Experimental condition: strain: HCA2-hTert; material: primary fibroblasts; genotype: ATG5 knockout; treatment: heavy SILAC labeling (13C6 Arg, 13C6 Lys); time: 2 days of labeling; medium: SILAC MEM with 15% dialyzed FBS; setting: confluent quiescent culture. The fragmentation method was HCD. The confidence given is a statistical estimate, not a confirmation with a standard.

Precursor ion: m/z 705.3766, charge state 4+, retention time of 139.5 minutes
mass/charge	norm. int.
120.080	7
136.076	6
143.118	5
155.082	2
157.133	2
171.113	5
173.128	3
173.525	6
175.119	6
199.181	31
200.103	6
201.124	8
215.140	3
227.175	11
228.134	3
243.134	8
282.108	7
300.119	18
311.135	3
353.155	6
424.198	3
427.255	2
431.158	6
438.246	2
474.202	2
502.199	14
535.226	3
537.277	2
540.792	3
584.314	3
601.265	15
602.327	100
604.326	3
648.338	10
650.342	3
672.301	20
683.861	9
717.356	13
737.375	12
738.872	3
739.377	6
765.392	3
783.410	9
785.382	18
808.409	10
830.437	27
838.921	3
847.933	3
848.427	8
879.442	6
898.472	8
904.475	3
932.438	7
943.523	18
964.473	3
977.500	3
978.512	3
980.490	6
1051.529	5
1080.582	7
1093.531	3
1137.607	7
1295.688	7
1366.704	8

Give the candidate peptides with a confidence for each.
LLPSDMAVALLEAQAGTGHIIDPATSAR
ID confidence: 99%

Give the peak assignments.
y6 = 602.327 | a2 = 199.181 | y8 = 830.437 | int(PSD) = 300.119 | y9 = 943.523 | int(PSDMAV) = 601.265 | int(PSDMA) = 502.199 | y7 = 717.356 | b2 = 227.175 | y13++ = 648.338 | y14++ = 683.861 | y16++ = 783.410 | b9 = 898.472 | int(LE) = 243.134 | y14 = 1366.704 | y13 = 1295.688 | y11 = 1137.607 | y10 = 1080.582 | int(PSD-H2O) = 282.108 | int(GTGH) = 353.155 | int(AQ) = 200.103 | y15-NH3++ = 739.377 | int(PSDM) = 431.158 | y1 = 175.119 | int(AV) = 171.113 | int(AV-CO) = 143.118 | y17++ = 847.933 | int(LE-CO) = 215.140 | y17-H2O++ = 838.921 | y15-H2O++ = 738.872 | y18++ = 904.475 | y10++ = 540.792 | y6-H2O = 584.314 | int(ALLE) = 427.255